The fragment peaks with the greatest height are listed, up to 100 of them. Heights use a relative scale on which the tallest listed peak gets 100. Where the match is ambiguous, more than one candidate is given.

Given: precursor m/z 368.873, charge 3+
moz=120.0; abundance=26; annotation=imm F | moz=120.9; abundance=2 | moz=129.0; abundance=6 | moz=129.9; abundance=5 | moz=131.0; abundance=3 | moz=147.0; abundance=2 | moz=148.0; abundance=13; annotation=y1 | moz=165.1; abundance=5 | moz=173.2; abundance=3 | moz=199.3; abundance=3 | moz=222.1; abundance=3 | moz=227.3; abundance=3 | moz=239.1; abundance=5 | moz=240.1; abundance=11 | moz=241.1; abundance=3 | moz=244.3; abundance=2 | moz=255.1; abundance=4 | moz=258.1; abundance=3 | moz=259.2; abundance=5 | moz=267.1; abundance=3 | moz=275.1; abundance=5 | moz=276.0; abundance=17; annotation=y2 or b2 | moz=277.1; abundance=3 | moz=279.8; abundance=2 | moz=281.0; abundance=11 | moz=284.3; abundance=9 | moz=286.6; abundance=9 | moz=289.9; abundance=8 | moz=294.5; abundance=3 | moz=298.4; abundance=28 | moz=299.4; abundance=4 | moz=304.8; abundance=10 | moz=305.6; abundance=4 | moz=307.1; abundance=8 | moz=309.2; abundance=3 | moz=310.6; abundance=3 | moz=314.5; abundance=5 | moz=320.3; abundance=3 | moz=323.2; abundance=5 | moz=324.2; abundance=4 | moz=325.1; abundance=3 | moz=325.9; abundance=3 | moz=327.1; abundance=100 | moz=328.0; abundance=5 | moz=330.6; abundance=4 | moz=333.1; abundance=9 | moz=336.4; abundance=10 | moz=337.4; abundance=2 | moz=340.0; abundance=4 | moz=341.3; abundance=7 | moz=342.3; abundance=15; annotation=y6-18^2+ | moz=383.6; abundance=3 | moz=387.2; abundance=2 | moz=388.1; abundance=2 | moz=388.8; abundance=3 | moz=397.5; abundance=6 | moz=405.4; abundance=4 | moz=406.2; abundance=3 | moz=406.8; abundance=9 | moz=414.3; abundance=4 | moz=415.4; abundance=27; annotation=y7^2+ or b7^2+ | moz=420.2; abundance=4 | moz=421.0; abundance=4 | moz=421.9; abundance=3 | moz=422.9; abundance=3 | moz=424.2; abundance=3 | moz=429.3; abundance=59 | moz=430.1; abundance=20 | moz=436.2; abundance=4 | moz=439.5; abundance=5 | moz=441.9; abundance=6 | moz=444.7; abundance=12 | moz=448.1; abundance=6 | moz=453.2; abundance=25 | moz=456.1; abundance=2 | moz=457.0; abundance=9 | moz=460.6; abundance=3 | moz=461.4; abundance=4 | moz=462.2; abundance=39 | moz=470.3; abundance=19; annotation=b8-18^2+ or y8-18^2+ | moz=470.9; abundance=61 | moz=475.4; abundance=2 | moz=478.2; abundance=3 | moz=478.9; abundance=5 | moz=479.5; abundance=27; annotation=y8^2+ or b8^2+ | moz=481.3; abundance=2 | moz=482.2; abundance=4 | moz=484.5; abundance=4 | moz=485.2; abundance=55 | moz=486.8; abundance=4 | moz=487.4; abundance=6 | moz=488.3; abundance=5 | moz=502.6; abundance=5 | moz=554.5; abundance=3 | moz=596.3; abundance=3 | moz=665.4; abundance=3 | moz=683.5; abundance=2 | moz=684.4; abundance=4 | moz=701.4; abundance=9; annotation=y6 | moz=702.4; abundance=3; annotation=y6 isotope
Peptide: FQKPSKIQE (confidence 0.80) / QKASSKAGAKE (confidence 0.10)
Observed mass: 1103.597 Da

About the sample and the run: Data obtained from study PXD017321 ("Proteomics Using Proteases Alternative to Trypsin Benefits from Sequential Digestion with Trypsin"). The sample analysed here came from Schizosaccharomyces pombe OY26. Sample conditions: strain: oy26; material: whole cell lysate; extract: in-gel digest with GluC. enzyme=Glu-C. Spectra from LTQ Orbitrap Elite, fragmentation method CID. Low-resolution MS/MS; allow 0.5 m/z on fragment masses.